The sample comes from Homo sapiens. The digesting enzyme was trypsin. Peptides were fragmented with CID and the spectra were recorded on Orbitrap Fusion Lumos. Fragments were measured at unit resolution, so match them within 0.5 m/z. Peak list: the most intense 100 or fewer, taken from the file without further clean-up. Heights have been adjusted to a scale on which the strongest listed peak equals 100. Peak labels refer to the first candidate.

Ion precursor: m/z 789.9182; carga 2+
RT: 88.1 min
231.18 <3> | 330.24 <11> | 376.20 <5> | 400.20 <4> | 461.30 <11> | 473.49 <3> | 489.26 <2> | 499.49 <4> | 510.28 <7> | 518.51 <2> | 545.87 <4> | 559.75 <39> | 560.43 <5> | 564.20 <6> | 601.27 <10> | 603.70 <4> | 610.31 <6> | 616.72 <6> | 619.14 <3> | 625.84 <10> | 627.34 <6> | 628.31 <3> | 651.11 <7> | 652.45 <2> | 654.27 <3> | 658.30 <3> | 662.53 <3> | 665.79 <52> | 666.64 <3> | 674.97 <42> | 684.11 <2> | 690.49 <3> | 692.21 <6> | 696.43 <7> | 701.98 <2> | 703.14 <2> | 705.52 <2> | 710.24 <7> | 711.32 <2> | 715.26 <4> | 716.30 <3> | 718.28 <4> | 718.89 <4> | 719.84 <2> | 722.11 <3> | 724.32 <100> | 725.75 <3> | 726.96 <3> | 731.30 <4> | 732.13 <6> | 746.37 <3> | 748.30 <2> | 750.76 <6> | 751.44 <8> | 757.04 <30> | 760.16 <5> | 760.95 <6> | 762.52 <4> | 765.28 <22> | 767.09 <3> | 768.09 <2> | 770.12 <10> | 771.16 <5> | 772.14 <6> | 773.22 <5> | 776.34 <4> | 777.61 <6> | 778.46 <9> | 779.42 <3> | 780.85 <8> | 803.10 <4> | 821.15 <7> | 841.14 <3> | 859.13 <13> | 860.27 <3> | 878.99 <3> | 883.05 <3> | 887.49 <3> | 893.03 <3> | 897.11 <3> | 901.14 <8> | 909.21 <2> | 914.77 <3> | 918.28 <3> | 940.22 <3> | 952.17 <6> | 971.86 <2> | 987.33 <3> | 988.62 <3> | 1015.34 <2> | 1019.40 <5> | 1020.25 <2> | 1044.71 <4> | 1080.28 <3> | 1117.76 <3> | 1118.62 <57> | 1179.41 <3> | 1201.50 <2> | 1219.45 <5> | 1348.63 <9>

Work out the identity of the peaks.
- 231.18: y(2) +VL
- 461.30: y(4) +TE
- 560.43: y(5) +V
- 400.20: b(2) +[+229.1629]-AV
- 499.49: b(3) +V
- 627.34: b(4) +Q
- 1019.40: b(7) +S[+79.9663]PQ
- 1118.62: b(8) +V
- 1348.63: b(10) +TE
- 610.31: b(4)-17
- 696.43: b(5)-98
- 776.34: b(5)-18
- 628.31: b(4) iso1
- 1020.25: b(7) iso1

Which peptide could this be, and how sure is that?
* [+229.1629]-AVVQS[+79.9663]PQVTEVL	confident, 99%

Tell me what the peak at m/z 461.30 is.
Ion: y(4). m/z: 461.30. Corresponds to the last 4 residues (TEVL), charge 1+.

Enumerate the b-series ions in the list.
b2, b3, b4, b7, b8 and b10.

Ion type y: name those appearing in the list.
y2, y4 and y5.